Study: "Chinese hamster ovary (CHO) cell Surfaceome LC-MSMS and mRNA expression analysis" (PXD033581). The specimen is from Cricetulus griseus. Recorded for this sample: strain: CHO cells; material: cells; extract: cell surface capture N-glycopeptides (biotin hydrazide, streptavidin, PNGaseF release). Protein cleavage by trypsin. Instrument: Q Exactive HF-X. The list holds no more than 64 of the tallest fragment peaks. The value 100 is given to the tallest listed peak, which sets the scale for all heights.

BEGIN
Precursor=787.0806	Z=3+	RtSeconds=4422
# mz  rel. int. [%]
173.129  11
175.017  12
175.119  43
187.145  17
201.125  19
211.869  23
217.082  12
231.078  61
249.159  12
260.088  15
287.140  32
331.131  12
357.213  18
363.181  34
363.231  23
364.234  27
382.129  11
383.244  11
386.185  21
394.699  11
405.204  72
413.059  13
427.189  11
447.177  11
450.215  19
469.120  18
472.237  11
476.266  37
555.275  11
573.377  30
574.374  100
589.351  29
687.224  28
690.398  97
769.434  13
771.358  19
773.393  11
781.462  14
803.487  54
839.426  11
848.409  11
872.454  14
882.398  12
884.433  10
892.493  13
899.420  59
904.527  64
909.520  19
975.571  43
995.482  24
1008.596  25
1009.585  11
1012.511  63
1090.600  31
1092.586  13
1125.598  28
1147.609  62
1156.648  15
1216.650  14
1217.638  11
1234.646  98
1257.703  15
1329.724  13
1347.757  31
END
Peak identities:
int LS-CO 173.129
y1 175.119
int LS 201.125
int SGN[+0.9840] 260.088
b3 357.213
y3 363.181
b7(2+) 386.185
b8(2+) 450.215
b4 472.237
y4 476.266
y5 589.351
y6 690.398
b7 771.358
y7 803.487
b8-NH3 882.398
b8 899.420
y8 904.527
y9 975.571
b9-NH3 995.482
b9 1012.511
y10 1090.600
b10 1125.598
y11 1147.609
y12-H2O 1216.650
y12-NH3 1217.638
y12 1234.646
y13-H2O 1329.724
Candidate peptides:
1. KLDN[+0.9840]GNQQLLSGN[+0.9840]ATLTLIGMR 95%
Elemental formula: C99H171N29O35S; Error: -0.6 ppm; Matched intensity: 55%; Bond coverage: 16 of 21; Order not fixed by the main ion series: K1-D3, G5-Q7, G20-M21